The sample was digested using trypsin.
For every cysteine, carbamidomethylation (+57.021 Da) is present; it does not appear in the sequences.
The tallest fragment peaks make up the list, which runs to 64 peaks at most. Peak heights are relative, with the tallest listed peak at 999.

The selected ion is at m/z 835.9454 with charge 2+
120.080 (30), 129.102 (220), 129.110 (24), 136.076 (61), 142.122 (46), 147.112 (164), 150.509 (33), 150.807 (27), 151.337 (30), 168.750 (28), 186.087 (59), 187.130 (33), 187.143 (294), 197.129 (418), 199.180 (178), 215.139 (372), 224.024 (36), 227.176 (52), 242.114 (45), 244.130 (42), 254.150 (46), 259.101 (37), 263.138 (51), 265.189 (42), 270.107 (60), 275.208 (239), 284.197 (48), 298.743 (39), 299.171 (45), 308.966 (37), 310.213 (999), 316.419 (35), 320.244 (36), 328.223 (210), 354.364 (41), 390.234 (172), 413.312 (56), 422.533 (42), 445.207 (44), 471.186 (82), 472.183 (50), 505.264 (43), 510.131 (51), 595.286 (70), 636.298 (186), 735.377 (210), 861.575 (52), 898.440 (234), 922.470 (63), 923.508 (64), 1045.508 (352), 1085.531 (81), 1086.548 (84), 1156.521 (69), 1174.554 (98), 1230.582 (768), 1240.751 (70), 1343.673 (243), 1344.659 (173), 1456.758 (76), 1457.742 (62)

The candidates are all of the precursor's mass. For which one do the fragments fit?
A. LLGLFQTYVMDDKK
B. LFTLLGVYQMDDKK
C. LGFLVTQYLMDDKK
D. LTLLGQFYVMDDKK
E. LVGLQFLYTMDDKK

The peptide is LTLLGQFYVMDDKK (D). Matching b and y ions: 9 for A, 5 for B, 5 for C, 13 for D and 5 for E.

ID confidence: 0.99
Marked peaks: 147.112 = y1, 275.208 = y2, 390.234 = y3, 505.264 = y4, 636.298 = y5, 735.377 = y6, 898.440 = y7, 1045.508 = y8, 1230.582 = y10, 1343.673 = y11, 1456.758 = y12, 215.139 = b2, 328.223 = b3, 129.102 = y1-H2O, 1156.521 = y9-NH3, 197.129 = b2-H2O, 310.213 = b3-H2O, 187.143 = a2, 186.087 = internal GQ, 199.180 = internal LL-CO, 227.176 = internal LL, 244.130 = internal DK, 263.138 = internal YV, 284.197 = internal LLG, 299.171 = internal LGQ, 120.080 = Imm-F, 136.076 = Imm-Y